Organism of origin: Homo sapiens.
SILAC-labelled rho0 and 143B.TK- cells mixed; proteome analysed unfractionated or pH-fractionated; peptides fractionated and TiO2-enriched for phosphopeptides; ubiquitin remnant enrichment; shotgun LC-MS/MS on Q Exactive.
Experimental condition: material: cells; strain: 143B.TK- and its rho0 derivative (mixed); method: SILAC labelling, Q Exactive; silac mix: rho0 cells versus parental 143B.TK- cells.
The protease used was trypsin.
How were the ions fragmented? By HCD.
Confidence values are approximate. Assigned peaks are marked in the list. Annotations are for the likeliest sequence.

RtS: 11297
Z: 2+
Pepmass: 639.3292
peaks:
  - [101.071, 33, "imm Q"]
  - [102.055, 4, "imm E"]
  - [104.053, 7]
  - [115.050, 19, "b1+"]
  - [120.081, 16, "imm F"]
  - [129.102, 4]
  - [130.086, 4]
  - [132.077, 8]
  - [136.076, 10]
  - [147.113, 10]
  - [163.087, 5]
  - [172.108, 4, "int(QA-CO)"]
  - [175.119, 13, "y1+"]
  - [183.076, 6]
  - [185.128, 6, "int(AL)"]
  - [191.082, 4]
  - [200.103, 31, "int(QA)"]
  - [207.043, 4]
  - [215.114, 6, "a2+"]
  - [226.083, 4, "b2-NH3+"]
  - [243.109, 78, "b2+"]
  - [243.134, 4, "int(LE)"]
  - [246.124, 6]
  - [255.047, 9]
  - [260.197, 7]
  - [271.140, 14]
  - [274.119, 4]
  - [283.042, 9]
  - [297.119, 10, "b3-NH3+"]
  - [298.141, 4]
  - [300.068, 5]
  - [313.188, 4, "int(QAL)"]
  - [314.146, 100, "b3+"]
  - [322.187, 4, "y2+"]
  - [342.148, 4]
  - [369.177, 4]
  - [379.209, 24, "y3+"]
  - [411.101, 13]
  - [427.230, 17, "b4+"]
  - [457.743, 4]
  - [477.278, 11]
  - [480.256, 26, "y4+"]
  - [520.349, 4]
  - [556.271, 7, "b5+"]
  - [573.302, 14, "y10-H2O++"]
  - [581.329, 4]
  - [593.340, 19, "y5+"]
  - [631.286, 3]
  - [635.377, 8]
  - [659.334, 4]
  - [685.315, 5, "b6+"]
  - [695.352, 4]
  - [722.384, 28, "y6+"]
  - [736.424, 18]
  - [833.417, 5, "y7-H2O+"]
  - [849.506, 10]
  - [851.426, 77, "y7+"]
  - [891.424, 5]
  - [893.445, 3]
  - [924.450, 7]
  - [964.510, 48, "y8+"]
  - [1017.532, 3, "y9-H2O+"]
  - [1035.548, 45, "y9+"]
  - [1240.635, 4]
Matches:
1. [+43.0058]-AQALEELTGFR: 99%
Mods: carbamylation on the N-terminus
Precursor error: +2.1 ppm
Intensity explained: 74%
Cleavages seen: 10 of 10
Protein match: Proliferation marker protein Ki-67 (MKI67, P46013)
Organism: Homo sapiens
Order not shown by the fragments: none